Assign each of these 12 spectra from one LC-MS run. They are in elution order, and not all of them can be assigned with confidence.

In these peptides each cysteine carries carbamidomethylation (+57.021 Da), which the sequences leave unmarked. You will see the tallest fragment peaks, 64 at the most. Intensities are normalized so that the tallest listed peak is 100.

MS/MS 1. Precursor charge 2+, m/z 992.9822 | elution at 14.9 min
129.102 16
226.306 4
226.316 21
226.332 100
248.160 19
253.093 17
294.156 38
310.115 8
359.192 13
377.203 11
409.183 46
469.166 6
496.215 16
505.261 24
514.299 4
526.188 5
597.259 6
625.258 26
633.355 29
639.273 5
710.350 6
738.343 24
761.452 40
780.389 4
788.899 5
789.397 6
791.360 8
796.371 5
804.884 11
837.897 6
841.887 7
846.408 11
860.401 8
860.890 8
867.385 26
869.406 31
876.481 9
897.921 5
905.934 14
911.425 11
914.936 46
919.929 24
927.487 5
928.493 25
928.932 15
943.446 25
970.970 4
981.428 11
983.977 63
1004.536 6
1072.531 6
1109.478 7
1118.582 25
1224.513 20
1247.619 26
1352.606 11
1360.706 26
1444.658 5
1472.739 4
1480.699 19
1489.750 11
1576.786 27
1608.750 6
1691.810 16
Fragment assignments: {"248.160": "y2 +TK", "377.203": "y3 +E", "505.261": "y4 +Q", "633.355": "y5 +K", "761.452": "y6 +K", "876.481": "y7 +D", "1004.536": "y8 +Q", "1118.582": "y9 +N", "1247.619": "y10 +E", "1360.706": "y11 +L", "1489.750": "y12 +E", "1576.786": "y13 +S", "788.899": "y13^2+", "1691.810": "y14 +D", "846.408": "y14^2+", "914.936": "y15^2+ +H", "943.446": "y16^2+ +G", "294.156": "b3 +VGH", "409.183": "b4 +D", "496.215": "b5 +S", "625.258": "b6 +E", "738.343": "b7 +L", "867.385": "b8 +E", "981.428": "b9 +N", "1109.478": "b10 +Q", "1224.513": "b11 +D", "1352.606": "b12 +K", "1480.699": "b13 +K", "1608.750": "b14 +Q", "804.884": "b14^2+", "869.406": "b15^2+ +E", "919.929": "b16^2+ +T", "359.192": "y3-H2O", "837.897": "y14-NH3^2+", "905.934": "y15-H2O^2+", "796.371": "b14-NH3^2+", "860.401": "b15-H2O^2+", "860.890": "b15-NH3^2+", "129.102": "a2", "597.259": "a6", "710.350": "a7", "983.977": "precursor-H2O^2+", "253.093": "internal HD", "310.115": "internal GHD", "469.166": "internal HDSE", "514.299": "internal KKQE", "789.397": "y13^2+ isotope"}
Candidate sequences:
1. VGHDSELENQDKKQETK, 0.99

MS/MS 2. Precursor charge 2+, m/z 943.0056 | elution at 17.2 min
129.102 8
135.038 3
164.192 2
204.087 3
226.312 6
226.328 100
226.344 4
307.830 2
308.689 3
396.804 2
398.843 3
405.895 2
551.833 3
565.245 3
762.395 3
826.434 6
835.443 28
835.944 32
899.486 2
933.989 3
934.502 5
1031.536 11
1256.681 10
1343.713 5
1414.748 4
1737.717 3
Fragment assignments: {"565.245": "y5", "1031.536": "y10", "1256.681": "y12 +PK", "1343.713": "y13 +S", "1414.748": "y14 +A", "835.443": "y17^2+ +PSA", "899.486": "y18^2+ +K", "129.102": "y1-H2O", "826.434": "y17-H2O^2+", "933.989": "precursor-H2O^2+", "835.944": "y17^2+ isotope"}
Candidate sequences:
1. SKPSAASPKPGALKESSDK, 0.90

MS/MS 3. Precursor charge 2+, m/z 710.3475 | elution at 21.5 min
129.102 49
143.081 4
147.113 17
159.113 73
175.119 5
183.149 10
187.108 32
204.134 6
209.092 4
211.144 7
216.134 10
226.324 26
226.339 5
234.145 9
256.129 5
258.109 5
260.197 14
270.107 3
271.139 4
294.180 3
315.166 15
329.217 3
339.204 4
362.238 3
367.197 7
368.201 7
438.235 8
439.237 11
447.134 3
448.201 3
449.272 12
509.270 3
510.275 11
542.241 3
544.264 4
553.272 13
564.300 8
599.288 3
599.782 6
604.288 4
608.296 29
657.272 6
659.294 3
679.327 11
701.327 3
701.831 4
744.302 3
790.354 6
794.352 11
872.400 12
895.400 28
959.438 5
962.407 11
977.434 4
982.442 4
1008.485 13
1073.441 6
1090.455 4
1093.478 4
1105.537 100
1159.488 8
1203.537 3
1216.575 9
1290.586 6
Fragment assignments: {"147.113": "y1 +K", "234.145": "y2 +S", "362.238": "y3 +K", "449.272": "y4 +S", "564.300": "y5 +D", "679.327": "y6 +D", "794.352": "y7 +D", "895.400": "y8 +T", "448.201": "y8^2+", "1008.485": "y9 +L", "1105.537": "y10 +P", "553.272": "y10^2+", "187.108": "b2 +SV", "315.166": "b3 +Q", "129.102": "y1-H2O", "216.134": "y2-H2O", "544.264": "y10-H2O^2+", "1216.575": "y11-NH3", "608.296": "y11-H2O^2+", "159.113": "a2", "701.831": "precursor-NH3^2+", "183.149": "internal PL-CO", "211.144": "internal PL", "339.204": "internal QPL", "447.134": "internal TDDD", "657.272": "internal PLTDDD"}
Candidate sequences:
1. SVQPLTDDDSKSK, 0.90
Looks chimeric with: KSIQGDGEGDGDLK [z=2] - y2 260.197, b3 329.217, y8 790.354, y10 962.407, b12 1159.488, y13 1290.586

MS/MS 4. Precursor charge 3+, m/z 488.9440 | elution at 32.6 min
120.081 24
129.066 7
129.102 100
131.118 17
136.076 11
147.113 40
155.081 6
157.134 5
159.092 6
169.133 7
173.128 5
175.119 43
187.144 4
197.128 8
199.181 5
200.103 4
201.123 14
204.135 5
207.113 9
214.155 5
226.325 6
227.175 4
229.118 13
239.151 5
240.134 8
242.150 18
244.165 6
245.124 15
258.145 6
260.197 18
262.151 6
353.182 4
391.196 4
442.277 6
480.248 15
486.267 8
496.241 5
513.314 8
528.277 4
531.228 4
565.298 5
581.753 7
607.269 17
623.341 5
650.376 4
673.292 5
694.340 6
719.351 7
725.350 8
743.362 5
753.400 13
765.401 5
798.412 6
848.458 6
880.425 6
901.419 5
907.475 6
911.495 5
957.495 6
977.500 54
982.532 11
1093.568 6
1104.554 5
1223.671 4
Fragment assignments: {"147.113": "y1 +K", "798.412": "y6", "911.495": "y7 +L", "982.532": "y8 +A", "1223.671": "y10 +LQ", "242.150": "b2 +LQ", "129.102": "y1-H2O", "262.151": "y4-H2O^2+", "391.196": "y6-NH3^2+", "1093.568": "y9-NH3", "214.155": "a2"}
Candidate sequences:
1. LQLQALEQEHKK, 0.90

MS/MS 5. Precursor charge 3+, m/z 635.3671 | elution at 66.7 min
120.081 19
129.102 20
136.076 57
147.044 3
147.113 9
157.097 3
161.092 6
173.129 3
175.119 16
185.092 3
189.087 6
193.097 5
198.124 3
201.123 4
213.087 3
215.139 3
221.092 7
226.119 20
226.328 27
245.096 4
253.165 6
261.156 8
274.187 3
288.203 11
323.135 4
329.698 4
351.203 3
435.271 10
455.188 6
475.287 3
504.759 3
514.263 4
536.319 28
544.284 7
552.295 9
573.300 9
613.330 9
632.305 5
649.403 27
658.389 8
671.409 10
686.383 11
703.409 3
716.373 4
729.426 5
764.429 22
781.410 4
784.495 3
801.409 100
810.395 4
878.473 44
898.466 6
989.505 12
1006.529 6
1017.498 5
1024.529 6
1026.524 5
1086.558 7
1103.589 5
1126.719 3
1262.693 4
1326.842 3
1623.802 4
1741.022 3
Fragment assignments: {"147.113": "y1 +K", "261.156": "y2 +N", "475.287": "y4 +TI", "671.409": "y6 +PV", "784.495": "y7 +L", "1126.719": "y10 +TLK", "1326.842": "y12 +SL", "1741.022": "y17", "221.092": "b2 +YG", "129.102": "y1-H2O", "552.295": "b11-NH3^2+", "193.097": "a2", "136.076": "Y immonium"}
Candidate sequences:
1. YGGTAQSLTLKLPVTINK, 0.99

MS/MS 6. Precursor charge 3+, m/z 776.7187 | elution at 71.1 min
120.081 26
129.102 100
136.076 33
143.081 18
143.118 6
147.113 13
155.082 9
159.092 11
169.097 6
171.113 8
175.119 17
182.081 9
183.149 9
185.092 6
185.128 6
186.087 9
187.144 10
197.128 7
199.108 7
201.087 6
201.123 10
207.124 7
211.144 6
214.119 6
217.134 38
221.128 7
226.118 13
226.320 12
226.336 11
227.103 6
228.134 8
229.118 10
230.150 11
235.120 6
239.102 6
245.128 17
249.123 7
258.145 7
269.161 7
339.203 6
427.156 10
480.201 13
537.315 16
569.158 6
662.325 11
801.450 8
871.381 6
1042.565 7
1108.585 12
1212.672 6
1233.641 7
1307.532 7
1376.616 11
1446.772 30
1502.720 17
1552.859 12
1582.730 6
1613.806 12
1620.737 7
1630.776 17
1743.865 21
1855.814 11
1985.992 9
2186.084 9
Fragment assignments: {"175.119": "y1 +R", "1502.720": "y14", "1630.776": "y15 +Q", "1743.865": "y16 +L", "1985.992": "y18 +EL", "2186.084": "y20 +AE", "143.081": "b2 +AA", "214.119": "b3 +A"}
Candidate sequences:
1. AAAEELLQGEASAERLEEAANR, 0.90

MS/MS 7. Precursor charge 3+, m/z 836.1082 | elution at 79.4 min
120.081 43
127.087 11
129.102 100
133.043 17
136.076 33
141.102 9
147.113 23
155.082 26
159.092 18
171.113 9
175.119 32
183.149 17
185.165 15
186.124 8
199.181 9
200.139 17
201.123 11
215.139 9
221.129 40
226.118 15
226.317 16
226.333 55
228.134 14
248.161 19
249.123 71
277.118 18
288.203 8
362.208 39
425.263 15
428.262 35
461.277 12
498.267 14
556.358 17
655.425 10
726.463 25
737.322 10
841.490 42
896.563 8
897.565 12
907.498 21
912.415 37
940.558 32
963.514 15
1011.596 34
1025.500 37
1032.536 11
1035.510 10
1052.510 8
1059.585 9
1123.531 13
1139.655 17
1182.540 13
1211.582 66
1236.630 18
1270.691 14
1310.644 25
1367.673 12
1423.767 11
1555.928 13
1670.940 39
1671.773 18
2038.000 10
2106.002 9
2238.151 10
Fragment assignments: {"175.119": "y1 +R", "428.262": "y4 +PGV", "556.358": "y5 +K", "655.425": "y6 +V", "726.463": "y7 +A", "841.490": "y8 +D", "940.558": "y9 +V", "1011.596": "y10 +A", "1139.655": "y11 +Q", "1270.691": "y12 +M", "2038.000": "y18", "963.514": "b8", "1236.630": "b10 +CL", "1367.673": "b11 +M", "133.043": "C(cam) immonium", "136.076": "Y immonium"}
Candidate sequences:
1. KLVQTTYECLMQAVDAVKPGVR, 0.99

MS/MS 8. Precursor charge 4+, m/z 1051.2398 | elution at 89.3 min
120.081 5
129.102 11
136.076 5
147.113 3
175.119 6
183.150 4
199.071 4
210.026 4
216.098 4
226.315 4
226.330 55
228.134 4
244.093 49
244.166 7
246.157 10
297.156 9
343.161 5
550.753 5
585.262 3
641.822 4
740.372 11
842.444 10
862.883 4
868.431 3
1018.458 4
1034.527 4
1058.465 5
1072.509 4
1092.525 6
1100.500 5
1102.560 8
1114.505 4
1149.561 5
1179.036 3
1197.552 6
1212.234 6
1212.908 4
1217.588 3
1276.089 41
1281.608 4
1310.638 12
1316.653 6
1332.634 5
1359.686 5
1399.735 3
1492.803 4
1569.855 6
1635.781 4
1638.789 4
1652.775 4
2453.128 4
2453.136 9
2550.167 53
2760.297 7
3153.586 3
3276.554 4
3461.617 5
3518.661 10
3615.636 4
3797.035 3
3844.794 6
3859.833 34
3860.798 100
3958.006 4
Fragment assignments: {"175.119": "y1 +R", "246.157": "y2 +A", "740.372": "y6", "1018.458": "y8 +YD", "862.883": "y14^2+", "1114.505": "y18^2+", "2453.128": "y20 +PQ", "2550.167": "y21 +P", "2760.297": "y23 +PL", "1092.525": "y28^3+", "3518.661": "y30 +SR", "3859.833": "y33 +PED", "244.093": "b2 +EN", "343.161": "b3 +V", "1652.775": "b15", "3615.636": "y31-H2O", "1635.781": "b15-NH3", "216.098": "a2", "585.262": "internal PEDSR", "120.081": "F immonium", "136.076": "Y immonium"}
Candidate sequences:
1. ENVPEDSRPPTGYPLPPQIFNESQYRGDYDAFFEAR, 0.90

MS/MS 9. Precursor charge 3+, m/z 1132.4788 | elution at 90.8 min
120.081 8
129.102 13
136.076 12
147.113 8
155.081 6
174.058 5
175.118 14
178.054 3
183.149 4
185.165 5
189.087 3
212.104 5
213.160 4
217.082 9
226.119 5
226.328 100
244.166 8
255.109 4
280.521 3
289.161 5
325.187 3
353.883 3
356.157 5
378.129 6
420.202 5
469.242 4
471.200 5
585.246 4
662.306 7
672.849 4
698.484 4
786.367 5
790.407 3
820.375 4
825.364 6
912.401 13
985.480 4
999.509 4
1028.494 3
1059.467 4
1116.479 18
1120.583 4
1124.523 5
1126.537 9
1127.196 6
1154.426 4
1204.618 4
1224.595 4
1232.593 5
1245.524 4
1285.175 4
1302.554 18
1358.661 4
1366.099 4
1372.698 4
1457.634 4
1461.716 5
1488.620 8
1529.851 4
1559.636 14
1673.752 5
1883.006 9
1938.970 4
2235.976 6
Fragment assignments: {"175.118": "y1 +R", "289.161": "y2 +N", "420.202": "y3 +M", "662.306": "y5 +QN", "825.364": "y6 +Y", "912.401": "y7 +S", "1059.467": "y8 +F", "1116.479": "y9 +G", "1245.524": "y10 +E", "1302.554": "y11 +G", "1488.620": "y13 +DA", "1559.636": "y14 +A", "217.082": "b2 +SE", "1154.426": "b10", "189.087": "a2", "378.129": "internal FDD", "471.200": "internal PNCV", "120.081": "F immonium", "136.076": "Y immonium"}
Candidate sequences:
1. SEFDDIDMSNPNCVVIADAGEGFSYQNMNR, 0.90

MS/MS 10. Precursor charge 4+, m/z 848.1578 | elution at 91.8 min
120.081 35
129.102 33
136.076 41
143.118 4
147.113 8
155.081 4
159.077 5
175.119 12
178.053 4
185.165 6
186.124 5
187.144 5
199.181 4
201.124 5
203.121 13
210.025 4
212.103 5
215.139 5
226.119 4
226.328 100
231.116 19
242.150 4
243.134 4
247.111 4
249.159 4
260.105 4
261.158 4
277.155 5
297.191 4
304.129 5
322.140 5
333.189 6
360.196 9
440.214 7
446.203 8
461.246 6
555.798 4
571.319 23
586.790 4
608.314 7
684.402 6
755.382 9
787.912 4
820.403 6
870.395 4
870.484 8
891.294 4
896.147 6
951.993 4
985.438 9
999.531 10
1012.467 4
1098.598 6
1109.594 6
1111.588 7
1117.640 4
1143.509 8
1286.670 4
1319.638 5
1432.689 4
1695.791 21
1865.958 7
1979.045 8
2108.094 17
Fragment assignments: {"175.119": "y1 +R", "333.189": "y3 +GT", "461.246": "y4 +Q", "608.314": "y5 +F", "755.382": "y6 +F", "985.438": "y8 +DD", "1143.509": "y10 +SA", "247.111": "b2 +M[Oxidation]V", "360.196": "b3 +I", "212.103": "internal PGG", "440.214": "internal PGGID", "120.081": "F immonium", "136.076": "Y immonium"}
Candidate sequences:
1. M[Oxidation]VIPGGIDVNTYLQKPSQGMTSADDFFQGTR, 0.60
2. MVIPGGIDVNTYLQKPSQGM[Oxidation]TSADDFFQGTR, 0.30

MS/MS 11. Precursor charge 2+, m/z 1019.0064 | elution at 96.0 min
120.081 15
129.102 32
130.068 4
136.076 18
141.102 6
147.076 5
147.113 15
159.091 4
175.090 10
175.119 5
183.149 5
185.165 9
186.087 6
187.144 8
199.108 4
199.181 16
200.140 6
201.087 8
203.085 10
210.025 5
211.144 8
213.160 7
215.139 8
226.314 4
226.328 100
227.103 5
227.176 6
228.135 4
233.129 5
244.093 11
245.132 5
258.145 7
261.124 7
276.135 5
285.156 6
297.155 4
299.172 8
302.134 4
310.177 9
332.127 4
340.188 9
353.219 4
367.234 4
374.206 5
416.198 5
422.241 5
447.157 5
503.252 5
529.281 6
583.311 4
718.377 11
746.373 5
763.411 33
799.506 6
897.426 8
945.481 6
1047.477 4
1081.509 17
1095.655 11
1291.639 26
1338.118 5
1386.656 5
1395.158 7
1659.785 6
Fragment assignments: {"147.113": "y1 +K", "310.177": "y2 +Y", "897.426": "y7", "1081.509": "y9 +PS", "1291.639": "y11 +PL", "261.124": "b2 +YP", "374.206": "b3 +L", "503.252": "b4 +E", "746.373": "b7 +SGV", "129.102": "y1-H2O", "233.129": "a2", "718.377": "a7", "136.076": "Y immonium"}
Candidate sequences:
1. YPLESGVPLPSPMDLMYK, 0.90

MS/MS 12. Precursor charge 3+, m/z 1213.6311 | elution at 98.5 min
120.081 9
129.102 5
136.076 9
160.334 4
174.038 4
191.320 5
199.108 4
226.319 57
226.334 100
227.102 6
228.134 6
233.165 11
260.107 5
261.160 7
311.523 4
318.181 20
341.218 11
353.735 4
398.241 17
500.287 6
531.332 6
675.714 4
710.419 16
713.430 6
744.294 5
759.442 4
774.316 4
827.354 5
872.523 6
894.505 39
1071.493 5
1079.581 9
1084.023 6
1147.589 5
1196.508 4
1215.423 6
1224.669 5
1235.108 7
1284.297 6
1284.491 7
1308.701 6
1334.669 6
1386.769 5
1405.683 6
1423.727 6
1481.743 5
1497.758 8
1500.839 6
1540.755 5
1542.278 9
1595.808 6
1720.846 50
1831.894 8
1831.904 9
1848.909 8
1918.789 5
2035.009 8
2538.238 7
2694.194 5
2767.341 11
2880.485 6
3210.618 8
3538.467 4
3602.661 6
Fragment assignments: {"341.218": "y3 +PPK", "398.241": "y4 +G", "710.419": "y7 +PSK", "894.505": "y9 +PS", "1079.581": "y11 +GQ", "1308.701": "y13 +TQ", "1423.727": "y14 +D", "1720.846": "y17 +PEA", "1848.909": "y18 +Q", "2035.009": "y20 +SV", "2538.238": "y25", "2767.341": "y27 +TQ", "261.160": "b2 +LF", "318.181": "b3 +G", "759.442": "b8", "872.523": "b9 +L", "129.102": "y1-H2O", "1831.894": "y18-NH3", "1595.808": "y32-H2O^2+", "233.165": "a2", "199.108": "internal PE-CO", "227.102": "internal PE", "228.134": "internal VQ", "120.081": "F immonium"}
Candidate sequences:
1. LFGLGASLLTQASTLMSVQPEADTQGQPSPSKGPPK, 0.90

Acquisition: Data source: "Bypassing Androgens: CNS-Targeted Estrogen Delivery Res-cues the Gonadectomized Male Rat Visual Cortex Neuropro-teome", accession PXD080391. Source species: Rattus norvegicus. Visual cortex homogenized in 8 M urea, reduced, alkylated, trypsin digested, C18 cleanup; nanoLC on PepMap Neo C18 with Orbitrap Exploris 480, positive mode, DDA (90 min gradient) and DIA (60 min, variable 8 m/z windows). Recorded for this sample: strain: Brown Norway; material: visual cortex; treatment: orchiectomy. The sample was digested using trypsin. The instrument was Orbitrap Exploris 480.